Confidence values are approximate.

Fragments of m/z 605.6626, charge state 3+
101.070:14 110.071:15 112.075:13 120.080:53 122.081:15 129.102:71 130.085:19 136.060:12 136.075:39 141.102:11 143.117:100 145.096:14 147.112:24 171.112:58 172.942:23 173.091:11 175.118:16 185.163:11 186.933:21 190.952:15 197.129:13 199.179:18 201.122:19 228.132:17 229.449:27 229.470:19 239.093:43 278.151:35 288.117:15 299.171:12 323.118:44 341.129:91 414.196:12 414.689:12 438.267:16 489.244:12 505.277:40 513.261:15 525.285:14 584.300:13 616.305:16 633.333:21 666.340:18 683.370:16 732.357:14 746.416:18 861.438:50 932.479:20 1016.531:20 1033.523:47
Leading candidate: AVANLDVVTADLQGAVMK [99%]
Modified residues: none | Molecular formula: C78H135N21O26S | Calculated mass: 1813.9608 Da | Explained intensity: 50% | Cleavages seen: 11 of 17 | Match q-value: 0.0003 | Source protein: Chemotaxis protein CheA (VC_2063, Q9KQD7) | Position in protein: 437-454 | Species: Vibrio cholerae | Neutral mass: 1813.966 Da | Order not fixed by the main ion series: A1-V2, A3-D6, G14-V16
Fragment ions: a2 143.117, y1-H2O 129.102, b2 171.112, y8 861.438, y10 1033.523, y5 505.277, y2 278.151, y1 147.112, y6 633.333, y9 932.479, y1-NH3 130.085, y7 746.416, b7-NH3 666.340, int GAV 228.132, b7 683.370, y6-NH3 616.305, int TAD 288.117, immonium Q 101.070, b6 584.300, int ANLD 414.196, int ANL 299.171

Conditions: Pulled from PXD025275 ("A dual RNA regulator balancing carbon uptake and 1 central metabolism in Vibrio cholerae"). Derived from Vibrio cholerae O1 biovar El Tor str. N16961. The sample: material: cell lysate immunoprecipitate; genotype: wild type with empty vector control; treatment: anti-FLAG pull-down; medium: LB; time: mid-log phase. The sample was digested using trypsin. Fragment spectra were generated by HCD and measured on Q Exactive Plus.